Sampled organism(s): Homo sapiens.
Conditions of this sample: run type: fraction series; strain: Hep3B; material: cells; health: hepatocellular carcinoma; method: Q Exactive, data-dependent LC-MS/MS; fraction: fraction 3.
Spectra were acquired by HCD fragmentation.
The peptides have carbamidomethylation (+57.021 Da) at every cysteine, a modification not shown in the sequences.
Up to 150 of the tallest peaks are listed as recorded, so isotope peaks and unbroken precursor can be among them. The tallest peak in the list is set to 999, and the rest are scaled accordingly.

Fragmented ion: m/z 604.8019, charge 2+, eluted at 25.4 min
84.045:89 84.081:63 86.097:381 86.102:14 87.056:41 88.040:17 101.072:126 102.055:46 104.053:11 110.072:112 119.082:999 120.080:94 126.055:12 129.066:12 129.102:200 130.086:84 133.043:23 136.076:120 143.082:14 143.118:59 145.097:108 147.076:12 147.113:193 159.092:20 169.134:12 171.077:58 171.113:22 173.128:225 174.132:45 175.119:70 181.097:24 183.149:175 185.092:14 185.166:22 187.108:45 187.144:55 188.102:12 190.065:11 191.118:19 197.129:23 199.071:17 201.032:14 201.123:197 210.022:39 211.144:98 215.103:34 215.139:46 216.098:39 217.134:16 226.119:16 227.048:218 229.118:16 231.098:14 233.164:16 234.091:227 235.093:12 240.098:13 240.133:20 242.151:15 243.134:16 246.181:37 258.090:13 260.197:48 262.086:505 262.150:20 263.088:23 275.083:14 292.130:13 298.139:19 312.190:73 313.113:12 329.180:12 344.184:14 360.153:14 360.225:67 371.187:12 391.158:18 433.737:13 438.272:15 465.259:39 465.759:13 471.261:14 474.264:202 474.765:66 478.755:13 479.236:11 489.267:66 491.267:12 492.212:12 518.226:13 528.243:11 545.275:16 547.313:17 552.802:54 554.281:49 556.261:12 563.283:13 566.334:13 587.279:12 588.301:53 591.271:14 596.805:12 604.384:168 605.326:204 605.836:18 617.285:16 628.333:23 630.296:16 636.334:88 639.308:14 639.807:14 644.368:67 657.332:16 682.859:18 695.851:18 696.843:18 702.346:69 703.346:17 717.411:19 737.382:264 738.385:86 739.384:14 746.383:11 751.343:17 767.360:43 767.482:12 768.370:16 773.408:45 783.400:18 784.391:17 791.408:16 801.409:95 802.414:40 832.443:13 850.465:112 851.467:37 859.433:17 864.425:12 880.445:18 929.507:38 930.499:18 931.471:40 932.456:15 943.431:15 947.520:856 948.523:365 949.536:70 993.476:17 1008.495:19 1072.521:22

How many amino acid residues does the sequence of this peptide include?
10 amino acid residues.

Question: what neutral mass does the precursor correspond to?
1207.589 Da, the result of (m/z minus 1.00728) times 2.

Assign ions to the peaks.
947.520 (y8), 262.086 (b2), 86.097 (immonium L/I), 948.523 (y8 M+1), 737.382 (y6), 234.091 (a2), 474.264 (y8++), 129.102 (y1-H2O), 147.113 (y1), 183.149 (int. PL-CO), 850.465 (y7), 211.144 (int. PL), 120.080 (immonium F), 84.045 (immonium E-H2O), 636.334 (y5), 738.385 (y6 M+1), 130.086 (y1-NH3), 312.190 (int. PLT), 702.346 (int. PLTFEN), 360.225 (y3), 489.267 (y4), 474.765 (y8++ M+1), 84.081 (immonium K-NH3), 187.144 (int. LT-CO), 588.301 (int. PLTFE), 554.281 (y9++), 215.139 (int. LT), 102.055 (immonium E), 87.056 (immonium N), 465.259 (y8-H2O++), 929.507 (y8-H2O), 851.467 (y7 M+1), 246.181 (y2), 133.043 (immonium C(cam)), 263.088 (b2 M+1), 197.129 (int. LT-H2O), 930.499 (y8-NH3), 703.346 (int. PLTFEN M+1), 545.275 (y9-H2O++), 471.261 (y4-H2O), 739.384 (y6 M+2), 465.759 (y8-H2O++ M+1), 258.090 (int. CP), 492.212 (int. TFEN), 235.093 (a2 M+1)

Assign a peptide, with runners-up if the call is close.
1. TCPLTFENVK: 0.99